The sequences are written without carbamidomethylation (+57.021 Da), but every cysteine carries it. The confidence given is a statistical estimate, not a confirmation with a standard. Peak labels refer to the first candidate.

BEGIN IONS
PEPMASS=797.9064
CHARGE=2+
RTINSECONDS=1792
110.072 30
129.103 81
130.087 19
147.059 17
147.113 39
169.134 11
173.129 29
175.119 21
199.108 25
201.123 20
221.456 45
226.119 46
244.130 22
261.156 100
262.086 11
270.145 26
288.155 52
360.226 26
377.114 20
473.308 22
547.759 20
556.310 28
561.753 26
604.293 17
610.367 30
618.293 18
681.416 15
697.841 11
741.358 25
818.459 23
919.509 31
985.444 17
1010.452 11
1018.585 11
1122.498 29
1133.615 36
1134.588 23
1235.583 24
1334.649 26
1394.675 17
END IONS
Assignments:
147.113 y1 +K
261.156 y2 +N
360.226 y3 +V
473.308 y4 +L
610.367 y5 +H
681.416 y6 +A
818.459 y7 +H
919.509 y8 +T
1018.585 y9 +V
1133.615 y10 +D
244.130 b2 +(carb)-LS
985.444 b9
1122.498 b10 +H
561.753 b10²⁺
1235.583 b11 +L
618.293 b11²⁺
1334.649 b12 +V
130.087 y1-NH3
226.119 b2-H2O
129.103 a1
173.129 int. VT-CO
201.123 int. VT
110.072 Imm-H
Leading candidate: (carb)-LSSMDVTHAHLVNK
Probability correct: 0.99
Other candidates: nothing close
Elemental formula: C67H111N21O22S | Intensity explained: 65% | Protein's organism: Homo sapiens | Neutral mass: 1593.798 Da

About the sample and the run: The sample was prepared from Homo sapiens. Recorded for this sample: material: liver tissue; method: LC-MS/MS, Q Exactive HF. Digestion was done with trypsin. Fragmented using HCD.